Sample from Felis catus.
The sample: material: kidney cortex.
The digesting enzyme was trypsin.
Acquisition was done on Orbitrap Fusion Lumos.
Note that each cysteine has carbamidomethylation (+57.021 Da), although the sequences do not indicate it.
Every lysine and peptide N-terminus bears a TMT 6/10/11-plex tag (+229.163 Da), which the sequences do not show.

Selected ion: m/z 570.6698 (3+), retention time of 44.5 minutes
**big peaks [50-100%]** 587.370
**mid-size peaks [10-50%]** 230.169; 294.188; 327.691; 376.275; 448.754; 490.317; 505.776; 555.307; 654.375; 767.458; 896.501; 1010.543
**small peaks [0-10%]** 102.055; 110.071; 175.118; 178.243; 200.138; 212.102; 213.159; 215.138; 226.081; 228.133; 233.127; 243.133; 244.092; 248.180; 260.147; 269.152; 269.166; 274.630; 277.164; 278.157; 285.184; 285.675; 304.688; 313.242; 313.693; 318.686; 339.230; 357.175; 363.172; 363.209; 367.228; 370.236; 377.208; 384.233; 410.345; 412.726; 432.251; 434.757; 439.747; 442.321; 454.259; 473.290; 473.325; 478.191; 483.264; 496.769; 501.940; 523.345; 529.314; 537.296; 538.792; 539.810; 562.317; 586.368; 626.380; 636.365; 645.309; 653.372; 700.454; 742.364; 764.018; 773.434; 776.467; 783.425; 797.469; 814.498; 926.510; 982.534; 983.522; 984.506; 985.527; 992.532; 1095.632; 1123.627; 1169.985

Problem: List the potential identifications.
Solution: HSTVLENLPNK, probability 0.99

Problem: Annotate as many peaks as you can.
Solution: y3 = 587.370; b4 = 654.375; b7 = 1010.543; y1 = 376.275; y3^2 = 294.188; y2 = 490.317; b6^2 = 448.754; b4^2 = 327.691; b6 = 896.501; b5 = 767.458; tag ion = 230.169; b3 = 555.307; b7^2 = 505.776; b5^2 = 384.233; b4-H2O^2 = 318.686; b8^2 = 562.317; b3-H2O^2 = 269.152; b1 = 367.228; b4-H2O = 636.365; b3-H2O = 537.296; y3-NH3^2 = 285.675; b8 = 1123.627; int LEN = 357.175; y2-NH3 = 473.290; a4 = 626.380; b3^2 = 278.157; int LE = 243.133; y5 = 814.498; y4 = 700.454; int EN-H2O = 226.081; b2 = 454.259; int NL-CO = 200.138; int EN = 244.092; int PN = 212.102; a8 = 1095.632; a1 = 339.230; Imm-H = 110.071; Imm-E = 102.055; int LE-CO = 215.138; b7-H2O^2 = 496.769; y5-NH3 = 797.469; y6-NH3 = 926.510; b6-H2O^2 = 439.747; b7-H2O = 992.532; int VL = 213.159; int NL = 228.133